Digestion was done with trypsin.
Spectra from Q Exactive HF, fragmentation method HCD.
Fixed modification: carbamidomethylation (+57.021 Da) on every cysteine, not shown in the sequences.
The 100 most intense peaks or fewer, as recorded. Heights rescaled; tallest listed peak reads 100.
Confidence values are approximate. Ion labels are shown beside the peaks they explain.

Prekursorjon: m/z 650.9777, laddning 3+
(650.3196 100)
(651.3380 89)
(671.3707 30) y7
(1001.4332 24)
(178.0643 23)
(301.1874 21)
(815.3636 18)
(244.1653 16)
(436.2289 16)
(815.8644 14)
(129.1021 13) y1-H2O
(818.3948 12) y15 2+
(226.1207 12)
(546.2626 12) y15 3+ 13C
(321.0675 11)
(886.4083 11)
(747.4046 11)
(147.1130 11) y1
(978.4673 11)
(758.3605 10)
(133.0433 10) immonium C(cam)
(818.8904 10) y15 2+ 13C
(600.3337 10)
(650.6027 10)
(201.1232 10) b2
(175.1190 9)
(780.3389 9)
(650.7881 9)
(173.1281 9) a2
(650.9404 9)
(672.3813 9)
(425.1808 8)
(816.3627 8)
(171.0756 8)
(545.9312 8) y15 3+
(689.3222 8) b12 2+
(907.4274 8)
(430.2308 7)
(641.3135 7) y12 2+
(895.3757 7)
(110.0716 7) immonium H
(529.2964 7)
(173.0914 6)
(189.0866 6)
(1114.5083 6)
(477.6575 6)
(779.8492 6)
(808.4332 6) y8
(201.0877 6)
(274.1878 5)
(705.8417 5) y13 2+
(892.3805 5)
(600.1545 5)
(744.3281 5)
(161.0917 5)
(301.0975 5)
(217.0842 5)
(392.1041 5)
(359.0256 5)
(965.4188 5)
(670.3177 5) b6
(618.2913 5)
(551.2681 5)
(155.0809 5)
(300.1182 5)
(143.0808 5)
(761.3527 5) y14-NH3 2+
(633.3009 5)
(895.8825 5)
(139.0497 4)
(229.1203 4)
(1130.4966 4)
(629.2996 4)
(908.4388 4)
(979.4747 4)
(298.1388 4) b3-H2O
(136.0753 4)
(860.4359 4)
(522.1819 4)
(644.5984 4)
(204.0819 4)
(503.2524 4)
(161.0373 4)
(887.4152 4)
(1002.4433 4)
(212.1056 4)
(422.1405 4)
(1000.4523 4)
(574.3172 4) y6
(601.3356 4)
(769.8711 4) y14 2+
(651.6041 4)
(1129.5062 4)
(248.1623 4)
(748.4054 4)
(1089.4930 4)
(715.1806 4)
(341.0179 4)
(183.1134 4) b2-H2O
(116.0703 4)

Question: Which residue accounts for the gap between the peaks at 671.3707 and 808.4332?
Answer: gap=137.0625; residue=histidine (H); residue mass=137.0589

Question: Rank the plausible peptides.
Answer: VTDPQEAECLHPPVSSGK (very strong, 99%)